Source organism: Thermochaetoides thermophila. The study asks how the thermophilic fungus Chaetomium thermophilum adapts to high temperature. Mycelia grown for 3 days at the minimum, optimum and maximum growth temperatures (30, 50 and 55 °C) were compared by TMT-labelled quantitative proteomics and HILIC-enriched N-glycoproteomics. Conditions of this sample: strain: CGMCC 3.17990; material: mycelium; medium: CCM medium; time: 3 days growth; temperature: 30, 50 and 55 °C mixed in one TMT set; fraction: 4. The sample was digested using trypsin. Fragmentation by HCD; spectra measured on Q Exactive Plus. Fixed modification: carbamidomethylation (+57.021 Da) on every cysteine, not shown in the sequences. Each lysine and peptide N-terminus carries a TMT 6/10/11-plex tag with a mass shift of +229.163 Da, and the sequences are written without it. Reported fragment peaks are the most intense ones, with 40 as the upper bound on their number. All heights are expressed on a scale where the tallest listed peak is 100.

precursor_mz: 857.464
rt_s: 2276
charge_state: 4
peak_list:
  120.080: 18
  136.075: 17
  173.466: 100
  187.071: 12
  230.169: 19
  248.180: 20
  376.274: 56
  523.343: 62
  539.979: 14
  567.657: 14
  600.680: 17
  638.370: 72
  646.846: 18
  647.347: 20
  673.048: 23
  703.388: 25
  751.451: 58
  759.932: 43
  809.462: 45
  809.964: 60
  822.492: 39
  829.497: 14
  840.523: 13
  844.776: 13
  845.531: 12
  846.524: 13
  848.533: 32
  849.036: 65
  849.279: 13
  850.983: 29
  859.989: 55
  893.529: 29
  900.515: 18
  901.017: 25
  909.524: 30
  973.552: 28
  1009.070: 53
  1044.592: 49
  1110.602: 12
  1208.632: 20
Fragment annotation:
mz,ion
376.274,y(1)
523.343,y(2)
638.370,y(3)
751.451,y(4)
822.492,y(5)
893.529,y(6)
1208.632,y(9)
646.846,b(8)^2
703.388,b(9)^2
759.932,b(10)^2
809.462,b(11)^2
859.989,b(12)^2
909.524,b(13)^2
973.552,b(14)^2
1009.070,b(15)^2
1044.592,b(16)^2
850.983,b(12)-18^2
900.515,b(13)-18^2
901.017,b(13)-17^2
187.071,internal EG
120.080,immonium F
230.169,tag ion
647.347,b(8)^2 isotope
809.964,b(11)^2 isotope
Putative IDs:
* AAFDEGKDLLVTVQAAMGEEAAIDFK (confidence 0.99)
Mods: only the fixed ones; Monoisotopic mass: 3425.8361 Da; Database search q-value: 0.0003; From protein: Eukaryotic translation initiation factor 5A (CTHT_0029800, G0S8G5); Observed mass: 3425.827 Da; Residues whose order the peaks leave open: A1-D8, G18-E20